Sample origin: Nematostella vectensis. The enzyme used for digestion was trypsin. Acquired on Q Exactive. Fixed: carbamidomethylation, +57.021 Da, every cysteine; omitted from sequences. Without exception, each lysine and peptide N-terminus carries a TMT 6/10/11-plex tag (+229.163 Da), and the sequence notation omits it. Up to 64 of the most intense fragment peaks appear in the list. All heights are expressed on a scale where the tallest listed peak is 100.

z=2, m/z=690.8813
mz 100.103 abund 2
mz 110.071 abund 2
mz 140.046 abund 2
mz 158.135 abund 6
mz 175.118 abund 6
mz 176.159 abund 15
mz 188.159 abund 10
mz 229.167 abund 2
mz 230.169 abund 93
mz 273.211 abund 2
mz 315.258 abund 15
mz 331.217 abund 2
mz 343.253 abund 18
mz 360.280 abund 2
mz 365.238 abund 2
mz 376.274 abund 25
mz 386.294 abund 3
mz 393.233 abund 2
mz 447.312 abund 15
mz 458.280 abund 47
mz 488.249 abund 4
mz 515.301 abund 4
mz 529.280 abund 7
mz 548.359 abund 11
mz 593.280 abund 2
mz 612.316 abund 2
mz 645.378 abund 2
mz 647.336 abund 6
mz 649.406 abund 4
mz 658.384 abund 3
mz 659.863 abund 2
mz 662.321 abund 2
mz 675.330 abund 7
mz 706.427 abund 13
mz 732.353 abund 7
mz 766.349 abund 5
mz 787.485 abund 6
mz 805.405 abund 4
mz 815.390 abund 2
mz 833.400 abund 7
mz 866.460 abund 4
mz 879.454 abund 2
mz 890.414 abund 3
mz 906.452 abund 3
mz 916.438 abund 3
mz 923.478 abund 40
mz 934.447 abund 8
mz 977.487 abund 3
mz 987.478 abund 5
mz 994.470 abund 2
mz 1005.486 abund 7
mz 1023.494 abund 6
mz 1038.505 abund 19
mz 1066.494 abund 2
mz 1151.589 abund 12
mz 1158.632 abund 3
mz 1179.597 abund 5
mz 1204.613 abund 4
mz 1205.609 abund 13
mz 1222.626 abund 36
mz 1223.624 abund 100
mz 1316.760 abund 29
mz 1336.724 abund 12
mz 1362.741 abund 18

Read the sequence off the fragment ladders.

The precursor at m/z 690.8813, charge 2+, has a neutral mass of 1379.748 Da.

y ladder from the C-terminus, baseline water + proton = 19.018:
y1 376.274: +357.256 = K(+229.16)
y2 447.312: +71.038 = A
y3 548.359: +101.047 = T
y4 649.406: +101.047 = T
y5 706.427: +57.021 = G
y6 866.460: +160.033 = C(+57.02)
y7 923.478: +57.018 = G
y8 1038.505: +115.027 = D
From the last y ion to the intact peptide (MH+): 342.25 = L/I with the terminal +229.16

b ions read from the N-terminal end; the starting point is a proton (1.007):
b1 343.253: +342.246 = L/I with the terminal +229.16
b2 458.280: +115.027 = D
b3 515.301: +57.021 = G
b4 675.330: +160.029 = C(+57.02)
b5 732.353: +57.023 = G
b6 833.400: +101.047 = T
b7 934.447: +101.047 = T
b8 1005.486: +71.039 = A
From: last b ion; to: whole peptide (MH+ - H2O); difference: 357.26 = K(+229.16)

Assigned peptide LDGCGTTAK, theoretical mass 1379.748 Da. These steps cannot tell L from I.

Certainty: 99%
Peak assignments: 376.274: y1+; 447.312: y2+; 548.359: y3+; 649.406: y4+; 706.427: y5+; 866.460: y6+; 923.478: y7+; 1038.505: y8+; 343.253: b1+; 458.280: b2+; 515.301: b3+; 675.330: b4+; 732.353: b5+; 833.400: b6+; 934.447: b7+; 1005.486: b8+; 906.452: y7-NH3+; 815.390: b6-H2O+; 916.438: b7-H2O+; 987.478: b8-H2O+; 315.258: a1+; 647.336: a4+; 805.405: a6+; 977.487: a8+; 230.169: tag ion